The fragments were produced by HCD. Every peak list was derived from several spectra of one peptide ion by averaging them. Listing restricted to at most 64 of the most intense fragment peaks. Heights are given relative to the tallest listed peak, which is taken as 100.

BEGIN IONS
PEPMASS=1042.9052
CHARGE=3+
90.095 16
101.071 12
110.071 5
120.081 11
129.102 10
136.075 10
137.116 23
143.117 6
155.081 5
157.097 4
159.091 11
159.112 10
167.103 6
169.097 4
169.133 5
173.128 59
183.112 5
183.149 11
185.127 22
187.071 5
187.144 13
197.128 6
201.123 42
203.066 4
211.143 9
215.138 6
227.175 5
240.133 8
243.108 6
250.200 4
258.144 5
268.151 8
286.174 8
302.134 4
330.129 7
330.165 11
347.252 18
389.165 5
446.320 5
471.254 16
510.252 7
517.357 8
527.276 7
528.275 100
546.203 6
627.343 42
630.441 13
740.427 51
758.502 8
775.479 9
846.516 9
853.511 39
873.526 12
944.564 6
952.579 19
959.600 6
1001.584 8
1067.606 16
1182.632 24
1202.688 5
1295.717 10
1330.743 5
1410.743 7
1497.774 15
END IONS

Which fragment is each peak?
y1 +R(+10.01) (185.127), y2 +T (286.174), y4 +GQ (471.254), y5 +G (528.275), y6 +V (627.343), y7 +L (740.427), y8 +I (853.511), y9 +V (952.579), y10 +D (1067.606), y11 +D (1182.632), y12 +I (1295.717), y13 +D (1410.743), y14 +S (1497.774), b2 +SI (201.123), b3 +E (330.165), b7 (775.479), b8 +A (846.516), b9 +L (959.600), b11 +QD (1202.688), b13 +AG (1330.743), b2-H2O (183.112), a2 (173.128), int. VG-CO (129.102), int. VG (157.097), int. PL-CO (183.149), int. DA (187.071), int. SD (203.066), int. PL (211.143), int. IL (227.175), int. GLS-H2O (240.133), int. GGQ (243.108), int. LK(+8.01) (250.200), int. GLS (258.144), int. VSD (302.134), int. DDV (330.129), int. PLK(+8.01) (347.252), int. SVSD (389.165), int. PLK(+8.01)V (446.320), int. PLK(+8.01)VA (517.357), int. PLK(+8.01)VAL (630.441), Q immonium (101.071)

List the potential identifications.
  SIEPLK(+8.01)VALQDAGLSVSDIDDVILVGGQTR(+10.01): 99%

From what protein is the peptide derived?
Chaperone protein DnaK (dnaK, P0A6Y8), residues 316 to 345.